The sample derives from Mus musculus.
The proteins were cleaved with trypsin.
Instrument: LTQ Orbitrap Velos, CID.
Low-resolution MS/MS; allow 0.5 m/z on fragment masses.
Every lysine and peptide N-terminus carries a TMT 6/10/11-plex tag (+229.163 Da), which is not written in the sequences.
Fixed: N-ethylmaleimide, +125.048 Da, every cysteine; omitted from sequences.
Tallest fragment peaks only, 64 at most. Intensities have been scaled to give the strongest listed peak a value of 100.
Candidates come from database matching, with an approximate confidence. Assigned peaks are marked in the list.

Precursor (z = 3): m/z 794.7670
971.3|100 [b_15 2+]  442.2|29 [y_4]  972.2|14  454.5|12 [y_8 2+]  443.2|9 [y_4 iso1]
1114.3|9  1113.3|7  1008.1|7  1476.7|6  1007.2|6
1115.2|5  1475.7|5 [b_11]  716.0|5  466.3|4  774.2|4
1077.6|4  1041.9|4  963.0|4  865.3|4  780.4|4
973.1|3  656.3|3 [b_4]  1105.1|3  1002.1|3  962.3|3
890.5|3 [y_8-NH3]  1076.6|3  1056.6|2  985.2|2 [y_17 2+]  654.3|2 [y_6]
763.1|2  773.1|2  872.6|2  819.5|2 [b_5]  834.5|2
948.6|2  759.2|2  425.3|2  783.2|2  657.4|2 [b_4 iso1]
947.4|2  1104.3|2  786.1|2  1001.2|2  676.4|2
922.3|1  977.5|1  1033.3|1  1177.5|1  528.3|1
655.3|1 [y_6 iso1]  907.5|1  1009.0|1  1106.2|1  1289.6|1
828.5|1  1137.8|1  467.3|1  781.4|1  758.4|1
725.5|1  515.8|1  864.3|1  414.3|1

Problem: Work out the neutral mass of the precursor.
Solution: M = (m/z − 1.00728) × 3 = 2381.279 Da.

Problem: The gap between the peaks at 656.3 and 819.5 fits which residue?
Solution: The residue mass of tyrosine (Y) is 163.1, which matches the gap of 163.2.

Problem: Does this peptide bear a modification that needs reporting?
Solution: None to report.

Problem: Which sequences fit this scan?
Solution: ALNQYQTQLGEPRPDLGPR - almost certain